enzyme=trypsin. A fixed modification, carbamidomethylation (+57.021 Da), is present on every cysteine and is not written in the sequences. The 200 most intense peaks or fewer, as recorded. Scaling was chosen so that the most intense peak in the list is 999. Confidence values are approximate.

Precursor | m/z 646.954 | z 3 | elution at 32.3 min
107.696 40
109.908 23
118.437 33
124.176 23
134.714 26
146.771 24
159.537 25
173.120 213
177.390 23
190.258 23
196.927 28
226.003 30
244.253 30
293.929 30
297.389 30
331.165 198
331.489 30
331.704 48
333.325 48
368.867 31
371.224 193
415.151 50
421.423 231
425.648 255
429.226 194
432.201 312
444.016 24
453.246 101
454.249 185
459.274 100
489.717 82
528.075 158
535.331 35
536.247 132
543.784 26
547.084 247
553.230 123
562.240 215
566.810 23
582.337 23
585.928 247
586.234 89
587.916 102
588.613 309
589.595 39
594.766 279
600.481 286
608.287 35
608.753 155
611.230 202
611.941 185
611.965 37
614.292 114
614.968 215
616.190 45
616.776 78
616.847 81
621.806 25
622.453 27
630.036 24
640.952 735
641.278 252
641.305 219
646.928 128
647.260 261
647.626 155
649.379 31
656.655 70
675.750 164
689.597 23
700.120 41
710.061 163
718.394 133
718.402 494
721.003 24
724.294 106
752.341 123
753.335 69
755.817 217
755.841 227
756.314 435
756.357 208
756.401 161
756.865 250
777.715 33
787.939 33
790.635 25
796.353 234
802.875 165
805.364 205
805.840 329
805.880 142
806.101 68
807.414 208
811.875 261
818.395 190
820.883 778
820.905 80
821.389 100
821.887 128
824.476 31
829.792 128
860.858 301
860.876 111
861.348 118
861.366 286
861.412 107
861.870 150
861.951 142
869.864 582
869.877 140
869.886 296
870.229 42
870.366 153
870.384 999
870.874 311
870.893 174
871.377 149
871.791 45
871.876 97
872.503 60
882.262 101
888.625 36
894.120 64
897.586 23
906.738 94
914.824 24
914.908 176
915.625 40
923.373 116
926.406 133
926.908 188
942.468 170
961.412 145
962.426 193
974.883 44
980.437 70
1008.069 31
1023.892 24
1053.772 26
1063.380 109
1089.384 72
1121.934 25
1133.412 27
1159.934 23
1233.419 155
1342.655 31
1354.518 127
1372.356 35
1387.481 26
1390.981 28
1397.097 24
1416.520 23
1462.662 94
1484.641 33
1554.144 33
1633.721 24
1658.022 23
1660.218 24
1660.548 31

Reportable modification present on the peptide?
Yes, the following: phosphorylation on S6 and phosphorylation on Y9.

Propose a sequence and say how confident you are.
SLEVRS(+79.97)PEY(+79.97)TEVELK - 99%

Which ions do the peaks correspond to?
- 820.883: y13-H3PO4++
- 640.952: prec-H2O+++
- 860.858: y13-H2O++
- 861.366: y13-H2O++ 13C
- 641.278: prec-NH3+++
- 756.865: y12-H3PO4++ 13C
- 796.353: y12-H2O++
- 755.817: y11++
- 562.240: b9-H3PO4++
- 756.357: y12-H3PO4++
- 805.364: y12++
- 611.230: b9++
- 429.226: b4
- 371.224: y3-H2O
- 926.908: y14++ 13C
- 861.870: y13-H2O++ 13C2
- 961.412: y7
- 869.877: y13++
- 718.394: y6
- 926.406: y14++
- 821.887: y13-H3PO4++ 13C2
- 1354.518: y10
- 752.341: b6
- 861.348: y13-NH3++
- 614.292: prec-H3PO4+++
- 821.389: y13-H3PO4++ 13C
- 489.717: b8++

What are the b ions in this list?
b4, b6, b8 and b9.

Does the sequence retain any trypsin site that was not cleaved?
1 missed: after R5.

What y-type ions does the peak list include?
y6, y7, y10, y11, y12, y13 and y14.